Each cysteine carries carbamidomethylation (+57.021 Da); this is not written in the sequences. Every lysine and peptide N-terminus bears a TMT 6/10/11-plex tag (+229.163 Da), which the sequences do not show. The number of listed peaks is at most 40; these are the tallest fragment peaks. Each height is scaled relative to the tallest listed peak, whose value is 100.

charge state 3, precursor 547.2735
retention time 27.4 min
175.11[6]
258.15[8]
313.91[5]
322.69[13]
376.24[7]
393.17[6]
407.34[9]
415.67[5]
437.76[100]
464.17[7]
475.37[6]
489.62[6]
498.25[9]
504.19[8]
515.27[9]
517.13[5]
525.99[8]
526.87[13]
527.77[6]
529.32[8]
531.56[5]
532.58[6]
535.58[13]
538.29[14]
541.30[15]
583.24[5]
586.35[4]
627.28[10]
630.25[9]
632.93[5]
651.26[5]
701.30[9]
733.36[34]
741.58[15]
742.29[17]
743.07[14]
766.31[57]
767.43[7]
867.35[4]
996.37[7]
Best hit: CNFDTEEALRR
Reliability: 0.99
Molecular formula: C65[13C]4H111N20[15N]O23S; Mass error: -0.0 ppm; Share of listed intensity explained: 60%; Backbone bonds with an ion: 7 of 10; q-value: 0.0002; Precursor neutral mass: 1638.799 Da
Peak assignments:
| m/z | ion |
|---|---|
| 175.11 | y1 |
| 258.15 | y4²⁺ |
| 322.69 | y5²⁺ |
| 437.76 | y7²⁺ |
| 489.62 | b6-H2O²⁺ |
| 498.25 | y4-NH3 |
| 504.19 | b2 |
| 515.27 | y4 |
| 541.30 | prec-H2O³⁺ |
| 627.28 | y5-NH3 |
| 651.26 | b3 |
| 733.36 | b10²⁺ |
| 766.31 | b4 |
| 767.43 | b4 13C |
| 867.35 | b5 |
| 996.37 | b6 |

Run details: Organism of origin: Homo sapiens. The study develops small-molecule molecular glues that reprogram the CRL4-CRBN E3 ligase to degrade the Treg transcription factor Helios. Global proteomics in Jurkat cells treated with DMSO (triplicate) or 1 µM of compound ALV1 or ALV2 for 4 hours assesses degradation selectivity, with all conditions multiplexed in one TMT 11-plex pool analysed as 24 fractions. Proteolysis: trypsin. Acquisition details: instrument Orbitrap Fusion Lumos, fragmentation CID. Fragment tolerance: 0.5 m/z.